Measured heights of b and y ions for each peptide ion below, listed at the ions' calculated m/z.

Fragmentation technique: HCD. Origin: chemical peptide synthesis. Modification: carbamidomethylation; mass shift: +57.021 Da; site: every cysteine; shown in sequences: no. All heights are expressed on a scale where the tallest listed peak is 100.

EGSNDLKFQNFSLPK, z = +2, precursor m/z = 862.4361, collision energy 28
147.113 6 y1
187.071 1 b2
244.166 100 y2
274.103 1 b3
357.250 8 y3
388.146 1 b4
444.282 6 y4
503.173 8 b5
554.811 1 y9++
567.265 1 b10++
591.350 4 y5
611.353 5 y10++
616.257 6 b6
640.799 2 b11++
668.867 2 y11++
684.315 3 b12++
705.393 6 y6
725.888 4 y12++
740.857 1 b13++
744.352 4 b7
769.404 5 y13++
789.383 1 b14++
797.915 11 y14++
833.452 8 y7
891.421 6 b8
980.520 24 y8
1019.479 3 b9
1108.615 15 y9
1133.522 2 b10
1221.699 7 y10
1280.591 2 b11
1336.726 3 y11
1367.623 4 b12
1480.707 18 b13

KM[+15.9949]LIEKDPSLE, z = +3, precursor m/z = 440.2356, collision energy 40
148.060 100 y1
195.114 16 b3++
261.145 6 y2
276.138 7 b2
389.222 11 b3
437.739 9 b7++
445.229 2 y4
486.265 6 b8++
502.306 6 b4
529.781 2 b9++
560.256 1 y5
631.348 4 b5
688.351 2 y6
874.470 4 b7

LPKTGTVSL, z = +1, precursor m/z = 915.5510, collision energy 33
211.144 35 b2
339.239 35 b3
440.287 39 b4
497.308 14 b5
577.319 15 y6
598.356 40 b6
697.424 100 b7
705.414 37 y7
784.456 39 b8
802.467 72 y8